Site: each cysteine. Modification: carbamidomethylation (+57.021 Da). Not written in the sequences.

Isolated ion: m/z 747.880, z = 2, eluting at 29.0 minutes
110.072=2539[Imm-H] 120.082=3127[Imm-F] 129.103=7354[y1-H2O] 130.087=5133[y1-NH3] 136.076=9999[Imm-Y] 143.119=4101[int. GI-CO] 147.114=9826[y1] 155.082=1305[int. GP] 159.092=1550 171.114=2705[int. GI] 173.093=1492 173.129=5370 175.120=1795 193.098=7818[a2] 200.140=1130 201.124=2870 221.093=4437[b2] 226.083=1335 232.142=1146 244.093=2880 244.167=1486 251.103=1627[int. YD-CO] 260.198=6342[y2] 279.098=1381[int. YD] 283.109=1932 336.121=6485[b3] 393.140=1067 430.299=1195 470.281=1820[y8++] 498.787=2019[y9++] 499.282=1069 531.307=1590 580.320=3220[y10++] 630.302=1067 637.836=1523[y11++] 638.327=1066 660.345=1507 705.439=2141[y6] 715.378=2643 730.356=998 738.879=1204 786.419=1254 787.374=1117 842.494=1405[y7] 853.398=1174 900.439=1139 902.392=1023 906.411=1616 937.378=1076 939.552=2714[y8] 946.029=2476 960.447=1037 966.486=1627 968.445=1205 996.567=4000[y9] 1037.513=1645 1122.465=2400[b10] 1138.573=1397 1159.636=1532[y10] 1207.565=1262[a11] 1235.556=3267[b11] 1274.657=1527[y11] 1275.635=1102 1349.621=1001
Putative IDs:
1. GYDYGPHFQGILK, probability 99%
Modified residues: none | Formula: C71H99N17O19 | Monoisotopic mass: 1493.7303 Da | Intensity explained: 65% | Cleavages seen: 9 of 12 | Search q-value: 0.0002 | Protein's organism: Equus caballus | Neutral mass: 1493.745 Da

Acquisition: In terms of species, the sample is from Equus caballus. Conditions of this sample: material: airway mucus from bronchoalveolar lavage fluid; extract: Alcian Blue precipitated mucus pellet, FASP tryptic digest. The protease here was trypsin. Spectra were acquired by HCD fragmentation; the instrument was Q Exactive HF.